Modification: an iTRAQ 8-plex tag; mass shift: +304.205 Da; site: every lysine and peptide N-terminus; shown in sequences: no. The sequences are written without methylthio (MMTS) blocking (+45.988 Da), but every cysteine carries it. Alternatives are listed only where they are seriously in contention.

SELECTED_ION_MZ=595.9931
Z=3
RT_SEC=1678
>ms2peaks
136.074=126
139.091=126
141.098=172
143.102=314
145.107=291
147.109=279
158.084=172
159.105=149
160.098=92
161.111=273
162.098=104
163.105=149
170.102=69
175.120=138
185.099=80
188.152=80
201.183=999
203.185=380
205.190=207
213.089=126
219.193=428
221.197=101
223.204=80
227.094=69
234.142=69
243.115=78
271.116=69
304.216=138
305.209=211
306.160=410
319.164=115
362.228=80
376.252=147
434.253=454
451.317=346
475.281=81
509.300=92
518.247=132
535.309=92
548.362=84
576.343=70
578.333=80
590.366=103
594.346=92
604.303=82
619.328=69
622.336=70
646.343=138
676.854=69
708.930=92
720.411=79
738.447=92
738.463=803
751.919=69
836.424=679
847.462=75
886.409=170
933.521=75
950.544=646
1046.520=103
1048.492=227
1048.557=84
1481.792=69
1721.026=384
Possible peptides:
1. ETSVDPDMRK (confident, 99%)
Molecular formula: C61[13C]14H128N20[15N]2O25S
Calculated mass: 1784.9552 Da
Precursor mass error: +1.3 ppm
Intensity explained: 31%
Bond coverage: 7 of 9
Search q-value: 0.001
Source protein: Sepiapterin reductase (SPR, P35270)
Residues: 211-220
Measured neutral mass: 1784.957 Da
Residues the ladder does not order: V4-D5, P6-D7
Ions assigned:
738.463 y3
836.424 b5
950.544 y5
434.253 b1
451.317 y1
1048.492 b7
304.216 y2^2
594.346 a3
535.309 b2
1048.557 y6-NH3
933.521 y5-NH3
622.336 b3
676.854 y9^2

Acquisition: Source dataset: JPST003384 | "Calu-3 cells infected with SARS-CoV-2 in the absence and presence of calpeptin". Species sampled: Homo sapiens. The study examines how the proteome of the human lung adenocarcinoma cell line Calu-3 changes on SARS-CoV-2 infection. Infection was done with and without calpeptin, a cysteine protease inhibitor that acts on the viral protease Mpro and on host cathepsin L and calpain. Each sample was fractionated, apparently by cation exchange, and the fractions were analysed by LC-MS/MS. Sample details: strain: Calu-3; material: cells. Proteins were digested with trypsin. Source instrument: TripleTOF 5600.